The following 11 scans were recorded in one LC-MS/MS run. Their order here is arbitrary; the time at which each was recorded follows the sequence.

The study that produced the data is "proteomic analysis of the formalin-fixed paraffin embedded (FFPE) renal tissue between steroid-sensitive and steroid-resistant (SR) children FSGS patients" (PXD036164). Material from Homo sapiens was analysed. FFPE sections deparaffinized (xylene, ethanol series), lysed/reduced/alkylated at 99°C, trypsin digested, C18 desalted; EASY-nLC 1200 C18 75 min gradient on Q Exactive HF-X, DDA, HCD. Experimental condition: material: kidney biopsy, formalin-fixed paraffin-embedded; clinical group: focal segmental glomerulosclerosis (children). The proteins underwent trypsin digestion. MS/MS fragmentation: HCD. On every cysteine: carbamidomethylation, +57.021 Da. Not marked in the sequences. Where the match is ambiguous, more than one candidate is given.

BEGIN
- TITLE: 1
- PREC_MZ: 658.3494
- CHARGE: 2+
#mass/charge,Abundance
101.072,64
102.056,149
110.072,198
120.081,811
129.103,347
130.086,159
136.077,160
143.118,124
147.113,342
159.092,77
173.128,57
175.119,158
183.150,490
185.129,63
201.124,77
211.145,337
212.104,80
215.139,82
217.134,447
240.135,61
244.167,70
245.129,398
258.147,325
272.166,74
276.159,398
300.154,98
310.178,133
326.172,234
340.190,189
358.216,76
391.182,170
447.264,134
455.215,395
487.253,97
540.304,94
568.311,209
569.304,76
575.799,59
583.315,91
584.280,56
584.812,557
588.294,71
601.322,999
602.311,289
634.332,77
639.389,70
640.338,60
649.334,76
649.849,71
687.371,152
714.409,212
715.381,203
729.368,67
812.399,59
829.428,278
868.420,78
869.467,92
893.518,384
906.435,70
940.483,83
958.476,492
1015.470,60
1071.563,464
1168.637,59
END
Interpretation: FPLEDIPLDEK (prob. 99%)
Assignments:
- y5, 601.322
- immonium F, 120.081
- y10++, 584.812
- y8, 958.476
- internal-PL-CO, 183.150
- y9, 1071.563
- a2, 217.134
- b2, 245.129
- y2, 276.159
- internal-PLED, 455.215
- y1-H2O, 129.103
- y1, 147.113
- internal-PL, 211.145
- y2-H2O, 258.147
- y7, 829.428
- internal-DIP, 326.172
- y6, 714.409
- internal-PLE, 340.190
- y3, 391.182
- y1-NH3, 130.086
- immonium E, 102.056
- b4, 487.253
- y5-H2O, 583.315
- p-H2O++, 649.334
- b3, 358.216
- y7-NH3, 812.399
- y10-H2O++, 575.799
- b5-H2O, 584.280
Retention time: 45.5 min

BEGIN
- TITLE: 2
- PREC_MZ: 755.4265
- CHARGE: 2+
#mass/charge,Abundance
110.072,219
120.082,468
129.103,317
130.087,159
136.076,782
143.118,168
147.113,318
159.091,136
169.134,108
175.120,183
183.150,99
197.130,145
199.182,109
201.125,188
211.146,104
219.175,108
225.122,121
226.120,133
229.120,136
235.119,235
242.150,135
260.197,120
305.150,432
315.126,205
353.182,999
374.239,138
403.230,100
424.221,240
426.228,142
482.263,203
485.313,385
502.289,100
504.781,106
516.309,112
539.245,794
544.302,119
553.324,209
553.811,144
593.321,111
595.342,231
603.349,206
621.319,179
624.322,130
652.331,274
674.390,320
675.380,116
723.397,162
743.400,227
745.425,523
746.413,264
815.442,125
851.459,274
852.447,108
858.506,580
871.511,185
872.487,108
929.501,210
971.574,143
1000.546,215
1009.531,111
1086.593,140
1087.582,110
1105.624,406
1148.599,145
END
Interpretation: (-17.03)-QLQADILAATQNLK (prob. 99%)
Assignments:
- b3, 353.182
- b5, 539.245
- y8, 858.506
- y7, 745.425
- y6, 674.390
- y1, 147.113
- y1-H2O, 129.103
- b6, 652.331
- p-H2O++, 746.413
- b4, 424.221
- y5, 603.349
- y1-NH3, 130.087
- a2, 197.130
- y9, 971.574
- y3, 374.239
- b2, 225.122
- y2, 260.197
- y4, 502.289
Retention time: 66.1 min

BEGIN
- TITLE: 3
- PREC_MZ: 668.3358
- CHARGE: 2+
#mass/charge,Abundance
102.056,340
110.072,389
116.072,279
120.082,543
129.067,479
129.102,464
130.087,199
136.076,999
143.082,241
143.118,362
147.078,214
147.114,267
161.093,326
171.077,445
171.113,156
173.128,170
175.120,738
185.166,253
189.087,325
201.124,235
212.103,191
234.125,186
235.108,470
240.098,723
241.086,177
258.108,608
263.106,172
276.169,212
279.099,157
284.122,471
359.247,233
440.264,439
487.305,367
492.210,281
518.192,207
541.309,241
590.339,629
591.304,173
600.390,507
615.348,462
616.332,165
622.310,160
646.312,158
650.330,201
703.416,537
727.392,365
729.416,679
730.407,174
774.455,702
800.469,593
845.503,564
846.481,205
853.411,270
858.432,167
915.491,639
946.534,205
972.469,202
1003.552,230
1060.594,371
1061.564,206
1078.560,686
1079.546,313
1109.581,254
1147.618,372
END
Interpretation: EQYDAELQALR (prob. 99%)
Assignments:
- immonium Y, 136.076
- y1, 175.120
- b2-H2O, 240.098
- y9, 1078.560
- y6, 729.416
- y8, 915.491
- b2, 258.108
- y7, 800.469
- y5, 600.390
- y4, 487.305
- a1, 102.056
- y3, 359.247
- b4-H2O, 518.192
- b2-NH3, 241.086
Retention time: 25.9 min

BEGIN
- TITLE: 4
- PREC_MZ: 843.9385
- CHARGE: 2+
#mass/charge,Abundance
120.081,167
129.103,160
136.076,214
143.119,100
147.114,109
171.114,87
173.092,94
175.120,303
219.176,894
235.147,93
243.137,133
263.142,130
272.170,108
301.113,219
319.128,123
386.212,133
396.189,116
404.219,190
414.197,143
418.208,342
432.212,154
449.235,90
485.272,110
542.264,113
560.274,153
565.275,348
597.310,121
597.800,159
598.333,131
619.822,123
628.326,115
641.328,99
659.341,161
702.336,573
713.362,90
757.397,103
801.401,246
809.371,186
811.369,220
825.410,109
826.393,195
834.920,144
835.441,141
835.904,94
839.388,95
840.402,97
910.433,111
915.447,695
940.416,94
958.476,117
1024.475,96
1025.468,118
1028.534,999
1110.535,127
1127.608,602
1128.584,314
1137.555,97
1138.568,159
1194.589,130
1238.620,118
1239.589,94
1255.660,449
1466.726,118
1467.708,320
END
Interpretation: SSSGLQVLNVHFGGER (prob. 99%)
Assignments:
- y9, 1028.534
- y8, 915.447
- y10, 1127.608
- y6, 702.336
- y11, 1255.660
- y5, 565.275
- y4, 418.208
- y1, 175.120
- y7, 801.401
- b4-H2O, 301.113
- a5, 404.219
- immonium F, 120.081
- b7, 659.341
- b5, 432.212
- b6, 560.274
- p-H2O++, 834.920
- b5-H2O, 414.197
- y11-NH3++, 619.822
- b4, 319.128
- y11-NH3, 1238.620
- y11++, 628.326
- b6-H2O, 542.264
- internal-GL-CO, 143.119
- b7-H2O, 641.328
- internal-GL, 171.114
Retention time: 34.9 min

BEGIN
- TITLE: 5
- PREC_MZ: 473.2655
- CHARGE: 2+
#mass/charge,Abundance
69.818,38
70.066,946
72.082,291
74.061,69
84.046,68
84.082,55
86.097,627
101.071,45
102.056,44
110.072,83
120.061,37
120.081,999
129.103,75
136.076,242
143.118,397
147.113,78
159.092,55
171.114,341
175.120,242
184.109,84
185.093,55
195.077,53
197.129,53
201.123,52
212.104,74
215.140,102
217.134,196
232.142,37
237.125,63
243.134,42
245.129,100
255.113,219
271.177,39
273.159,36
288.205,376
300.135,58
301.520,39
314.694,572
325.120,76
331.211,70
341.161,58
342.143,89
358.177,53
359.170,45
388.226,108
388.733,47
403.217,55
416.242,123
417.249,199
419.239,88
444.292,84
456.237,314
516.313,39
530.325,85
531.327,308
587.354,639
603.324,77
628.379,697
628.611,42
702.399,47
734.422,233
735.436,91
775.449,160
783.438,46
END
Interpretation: NPFGIEIR (prob. 99%)
Assignments:
- immonium F, 120.081
- immonium P, 70.066
- y5, 587.354
- immonium L/I, 86.097
- internal-GI-CO, 143.118
- y2, 288.205
- internal-GI, 171.114
- y1, 175.120
- y6, 734.422
- y3, 417.249
- internal-PF-CO, 217.134
- y7++, 416.242
- internal-IE-CO, 215.140
- internal-PF, 245.129
- b3-NH3, 342.143
- a2, 184.109
- b2, 212.104
- immonium E-H2O, 84.046
- b3-H2O, 341.161
- b2-NH3, 195.077
- b3, 359.170
- immonium E, 102.056
- internal-IE, 243.134
- y2-NH3, 271.177
Retention time: 33.4 min

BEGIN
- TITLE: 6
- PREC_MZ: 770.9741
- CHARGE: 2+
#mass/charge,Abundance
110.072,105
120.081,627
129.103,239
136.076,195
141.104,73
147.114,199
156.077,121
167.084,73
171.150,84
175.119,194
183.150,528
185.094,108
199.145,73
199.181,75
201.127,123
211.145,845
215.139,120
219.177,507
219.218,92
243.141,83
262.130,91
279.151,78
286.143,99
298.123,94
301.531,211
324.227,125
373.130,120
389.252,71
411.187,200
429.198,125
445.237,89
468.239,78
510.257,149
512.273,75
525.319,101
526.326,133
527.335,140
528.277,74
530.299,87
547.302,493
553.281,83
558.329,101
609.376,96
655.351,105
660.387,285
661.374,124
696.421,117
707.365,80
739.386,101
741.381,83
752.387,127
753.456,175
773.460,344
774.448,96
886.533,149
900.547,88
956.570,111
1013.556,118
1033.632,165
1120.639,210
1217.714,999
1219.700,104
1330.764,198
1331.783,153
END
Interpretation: LPLPSFLLLPFQR (prob. 99%)
Assignments:
- y10, 1217.714
- b2, 211.145
- immonium F, 120.081
- a2, 183.150
- y4, 547.302
- y6, 773.460
- y5, 660.387
- y9, 1120.639
- y11, 1330.764
- y1, 175.119
- y8, 1033.632
- y7, 886.533
- b3, 324.227
- internal-PS, 185.094
- internal-PSFLL, 558.329
Retention time: 74.0 min

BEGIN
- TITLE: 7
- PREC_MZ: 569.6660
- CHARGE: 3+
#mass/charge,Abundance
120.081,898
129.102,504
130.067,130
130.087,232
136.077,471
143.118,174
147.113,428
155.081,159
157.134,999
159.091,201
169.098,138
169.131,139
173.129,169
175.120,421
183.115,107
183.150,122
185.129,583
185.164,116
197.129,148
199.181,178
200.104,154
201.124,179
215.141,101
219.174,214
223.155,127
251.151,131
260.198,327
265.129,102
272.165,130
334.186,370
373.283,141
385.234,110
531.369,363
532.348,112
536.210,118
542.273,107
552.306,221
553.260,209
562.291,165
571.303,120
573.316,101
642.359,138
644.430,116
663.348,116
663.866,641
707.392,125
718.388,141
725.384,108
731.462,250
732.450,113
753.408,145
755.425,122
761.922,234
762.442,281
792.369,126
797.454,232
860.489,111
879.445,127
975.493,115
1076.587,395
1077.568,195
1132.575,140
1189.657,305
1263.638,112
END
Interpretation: IAPVHIDTESISALIK (prob. 99%)
Assignments:
- a2, 157.134
- y12++, 663.866
- b2, 185.129
- y1-H2O, 129.102
- y1, 147.113
- y10, 1076.587
- internal-PVH, 334.186
- y2, 260.198
- y11, 1189.657
- y7, 731.462
- y14++, 761.922
- y1-NH3, 130.087
- y15++, 797.454
- y14-NH3++, 753.408
- y3, 373.283
- y6, 644.430
- internal-PVHIDT, 663.348
- b12, 1263.638
Retention time: 52.1 min

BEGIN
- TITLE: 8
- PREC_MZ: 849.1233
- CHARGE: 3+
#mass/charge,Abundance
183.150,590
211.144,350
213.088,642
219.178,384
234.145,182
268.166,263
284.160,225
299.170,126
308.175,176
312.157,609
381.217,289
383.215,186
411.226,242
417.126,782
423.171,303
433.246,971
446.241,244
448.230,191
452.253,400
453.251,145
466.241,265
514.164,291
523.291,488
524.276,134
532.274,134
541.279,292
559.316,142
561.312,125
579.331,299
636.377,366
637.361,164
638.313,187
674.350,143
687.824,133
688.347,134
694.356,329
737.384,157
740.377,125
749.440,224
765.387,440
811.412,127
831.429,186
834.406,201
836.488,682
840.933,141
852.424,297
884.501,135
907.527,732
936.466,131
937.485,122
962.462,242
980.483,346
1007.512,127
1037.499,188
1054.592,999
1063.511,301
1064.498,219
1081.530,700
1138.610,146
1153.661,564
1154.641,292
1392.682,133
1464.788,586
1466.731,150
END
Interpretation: GIHSAIDASQTPDVVFASILAAFSK (prob. 99%)
Assignments:
- y10, 1054.592
- y9, 907.527
- b11, 1081.530
- y8, 836.488
- internal-PD, 213.088
- internal-PDV, 312.157
- y14, 1464.788
- y11, 1153.661
- y5, 523.291
- b8, 765.387
- y4, 452.253
- y6, 636.377
- b10, 980.483
- b7, 694.356
- b11-H2O, 1063.511
- b6, 579.331
- b9, 852.424
- y3, 381.217
- b5, 466.241
- internal-PDVV, 411.226
- b10-H2O, 962.462
- b11-NH3, 1064.498
- b9-H2O, 834.406
- b5-H2O, 448.230
- b13-H2O++, 638.313
- y2, 234.145
- b3, 308.175
- b15-H2O++, 737.384
- b14, 1392.682
- b14-H2O++, 687.824
- b16-NH3++, 811.412
- b6-H2O, 561.312
Retention time: 73.8 min

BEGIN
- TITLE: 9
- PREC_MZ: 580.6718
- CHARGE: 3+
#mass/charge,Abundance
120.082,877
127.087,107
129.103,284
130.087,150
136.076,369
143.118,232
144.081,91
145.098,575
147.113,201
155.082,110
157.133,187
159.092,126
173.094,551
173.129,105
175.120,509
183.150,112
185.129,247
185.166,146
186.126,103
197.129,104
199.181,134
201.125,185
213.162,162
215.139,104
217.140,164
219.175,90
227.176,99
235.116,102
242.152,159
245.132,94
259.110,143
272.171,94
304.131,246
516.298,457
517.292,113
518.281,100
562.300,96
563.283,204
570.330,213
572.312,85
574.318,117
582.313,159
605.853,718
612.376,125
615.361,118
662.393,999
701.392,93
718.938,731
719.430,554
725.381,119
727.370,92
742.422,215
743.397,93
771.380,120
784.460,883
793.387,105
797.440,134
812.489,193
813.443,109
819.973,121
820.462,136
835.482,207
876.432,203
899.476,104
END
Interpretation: TAMLLALQRPELVER (prob. 99%)
Assignments:
- y11++, 662.393
- y13++, 784.460
- y12++, 718.938
- y10++, 605.853
- a2, 145.098
- b2, 173.094
- y1, 175.120
- internal-LA, 185.129
- b3, 304.131
- y6, 742.422
- y9++, 570.330
- internal-LA-CO, 157.133
- internal-ML-CO, 217.140
- internal-LV, 213.162
- internal-LQ, 242.152
- internal-LV-CO, 185.166
- internal-LL-CO, 199.181
- y14++, 819.973
- y6-NH3, 725.381
- b2-H2O, 155.082
- internal-LL, 227.176
- internal-ML, 245.132
Retention time: 43.4 min

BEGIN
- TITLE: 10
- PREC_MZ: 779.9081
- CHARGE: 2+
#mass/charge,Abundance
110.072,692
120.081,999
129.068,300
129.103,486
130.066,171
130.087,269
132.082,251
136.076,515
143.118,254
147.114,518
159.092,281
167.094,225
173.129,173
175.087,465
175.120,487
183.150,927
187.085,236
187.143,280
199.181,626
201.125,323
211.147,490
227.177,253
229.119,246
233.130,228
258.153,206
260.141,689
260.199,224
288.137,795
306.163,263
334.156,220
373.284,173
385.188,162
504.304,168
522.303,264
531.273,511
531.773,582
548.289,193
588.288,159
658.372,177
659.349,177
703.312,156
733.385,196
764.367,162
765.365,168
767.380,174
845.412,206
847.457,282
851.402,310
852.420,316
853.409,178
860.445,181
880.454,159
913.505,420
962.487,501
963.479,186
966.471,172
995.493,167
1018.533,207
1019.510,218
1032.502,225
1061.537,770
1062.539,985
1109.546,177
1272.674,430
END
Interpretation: TWPLPLSTDQCIK (prob. 99%)
Assignments:
- y9 isotope, 1062.539
- b2, 288.137
- y9, 1061.537
- a2, 260.141
- y9++ isotope, 531.773
- y1, 147.114
- y9++, 531.273
- y1-H2O, 129.103
- y7, 851.402
- immonium W, 159.092
- y1-NH3, 130.087
- y2, 260.199
- y4, 548.289
- y6, 764.367
- b3, 385.188
Retention time: 47.0 min

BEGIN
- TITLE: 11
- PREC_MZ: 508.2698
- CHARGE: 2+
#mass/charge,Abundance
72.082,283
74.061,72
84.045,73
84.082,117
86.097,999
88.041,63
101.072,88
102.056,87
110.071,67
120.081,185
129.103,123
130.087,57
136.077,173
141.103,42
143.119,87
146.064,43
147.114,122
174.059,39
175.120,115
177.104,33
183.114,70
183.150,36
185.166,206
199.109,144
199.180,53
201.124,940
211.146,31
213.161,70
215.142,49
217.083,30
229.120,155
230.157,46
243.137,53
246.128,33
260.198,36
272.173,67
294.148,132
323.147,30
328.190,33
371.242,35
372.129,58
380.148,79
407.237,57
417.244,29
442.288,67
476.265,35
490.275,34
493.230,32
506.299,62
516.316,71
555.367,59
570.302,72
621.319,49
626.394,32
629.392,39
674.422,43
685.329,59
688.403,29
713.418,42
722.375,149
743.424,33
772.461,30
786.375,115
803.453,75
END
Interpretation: (+42.01)-MESALAVPR (prob. 99%)
Assignments:
- immonium L/I, 86.097
- immonium V, 72.082
- y1, 175.120
- immonium E, 102.056
- immonium E-H2O, 84.045
- y2, 272.173
- y5, 555.367
- a1, 146.064
- b1, 174.059
- y3, 371.242
Retention time: 38.2 min